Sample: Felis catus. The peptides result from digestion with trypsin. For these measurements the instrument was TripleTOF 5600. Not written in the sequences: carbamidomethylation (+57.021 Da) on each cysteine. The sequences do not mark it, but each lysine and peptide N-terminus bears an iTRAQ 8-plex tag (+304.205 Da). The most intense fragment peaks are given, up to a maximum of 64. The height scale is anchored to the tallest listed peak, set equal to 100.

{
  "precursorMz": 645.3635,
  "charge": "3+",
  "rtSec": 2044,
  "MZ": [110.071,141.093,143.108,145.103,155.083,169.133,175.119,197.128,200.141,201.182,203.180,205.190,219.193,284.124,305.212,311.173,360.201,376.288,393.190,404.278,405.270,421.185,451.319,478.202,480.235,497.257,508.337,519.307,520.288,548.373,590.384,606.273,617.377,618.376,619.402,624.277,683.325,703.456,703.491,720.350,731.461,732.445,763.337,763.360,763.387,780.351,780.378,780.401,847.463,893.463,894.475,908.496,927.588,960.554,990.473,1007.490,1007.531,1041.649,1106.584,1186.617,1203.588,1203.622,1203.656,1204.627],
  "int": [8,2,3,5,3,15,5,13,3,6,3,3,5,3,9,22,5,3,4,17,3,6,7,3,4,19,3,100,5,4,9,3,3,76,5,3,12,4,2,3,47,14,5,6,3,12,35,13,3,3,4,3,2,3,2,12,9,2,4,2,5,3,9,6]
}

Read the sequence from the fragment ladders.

Precursor at m/z 645.3635 and 3+, hence neutral mass 1933.069 Da.

Stepping through the y ions from the C-terminus, beginning from water plus a proton (19.018):
y1 175.119: +156.101 = R
y3 360.201: +185.082 = a gap that fits A + N, or G + Q (order open)
y4 497.257: +137.056 = H
y 683.325: +186.068 = a gap that fits W, or A + D, or E + G (order open)
y 780.378: +97.053 = P
y 893.463: +113.085 = L/I
y 1007.490: +114.027 = N
y 1203.622: +196.132 = a gap that fits P + V (order open)
From the final y ion to the full peptide (MH+): 730.45 = a gap of unknown composition

The b-ion series, read from the N-terminus, with a start of 1.007 (one proton):
b1 404.278: +403.271 = V with the terminal +304.21
b2 519.307: +115.029 = D
b3 618.376: +99.069 = V
b4 731.461: +113.085 = L/I
b6 927.588: +196.127 = a gap that fits P + V (order open)

Combined: VDVL[gap 196.127]NLP[gap 186.068]H[gap 185.082]R. These steps give only the mass of each gap. L is written for L/I.

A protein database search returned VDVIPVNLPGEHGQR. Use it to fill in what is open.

196.127 Da is PV, whose residues add up to 196.121.
186.068 Da is GE, whose residues add up to 186.064.
185.082 Da is GQ, whose residues add up to 185.080.
Peptide mass: 1933.069 Da (calculated).

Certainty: confident, 99%
Identified fragments: b2+ 519.307, b3+ 618.376, b4+ 731.461, y7+ 780.378, PVN internal 311.173, y4+ 497.257, b1+ 404.278, PV-CO internal 169.133, PV internal 197.128, y9+ 1007.490, y6+ 683.325, whole tag 305.212, a3+ 590.384, imm. H 110.071, PGEH internal 421.185, y1+ 175.119, y3+ 360.201, y7-NH3+ 763.337, y10+ 1106.584, y4-NH3+ 480.235, y8+ 893.463, PG internal 155.083, a1+ 376.288, PGE internal 284.124, PGEHG internal 478.202, y11+ 1203.622, b6+ 927.588, y9-NH3+ 990.473, y11-NH3+ 1186.617